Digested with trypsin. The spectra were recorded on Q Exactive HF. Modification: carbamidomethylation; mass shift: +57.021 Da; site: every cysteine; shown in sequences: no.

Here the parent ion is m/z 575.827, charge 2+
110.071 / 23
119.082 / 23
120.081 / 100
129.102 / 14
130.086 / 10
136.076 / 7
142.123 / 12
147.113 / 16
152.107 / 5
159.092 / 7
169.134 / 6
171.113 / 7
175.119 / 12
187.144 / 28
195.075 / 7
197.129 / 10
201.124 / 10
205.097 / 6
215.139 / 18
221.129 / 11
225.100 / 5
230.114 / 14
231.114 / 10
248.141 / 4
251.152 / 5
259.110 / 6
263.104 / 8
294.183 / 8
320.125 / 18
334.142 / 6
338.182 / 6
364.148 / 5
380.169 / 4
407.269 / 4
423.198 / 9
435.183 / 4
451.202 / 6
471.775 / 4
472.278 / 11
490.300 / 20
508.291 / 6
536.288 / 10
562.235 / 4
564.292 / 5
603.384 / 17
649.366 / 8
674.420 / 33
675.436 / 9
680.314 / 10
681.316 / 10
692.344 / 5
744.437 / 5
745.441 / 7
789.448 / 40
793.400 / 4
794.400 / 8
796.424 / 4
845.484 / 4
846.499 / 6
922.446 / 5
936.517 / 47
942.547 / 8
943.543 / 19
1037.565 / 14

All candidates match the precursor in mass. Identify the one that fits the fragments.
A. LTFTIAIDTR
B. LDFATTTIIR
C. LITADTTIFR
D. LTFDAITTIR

Candidate D, LTFDAITTIR. The matched b and y ions number 5 for A, 3 for B, 2 for C and 8 for D.

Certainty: 0.99
Annotated peaks: y1 at 175.12, y4 at 490.30, y5 at 603.38, y6 at 674.42, y7 at 789.45, y8 at 936.52, y9 at 1037.57, b2 at 215.14, b2-H2O at 197.13, a2 at 187.14, internal FD at 263.10, internal FDA at 334.14, internal TFD at 364.15, Imm-F at 120.08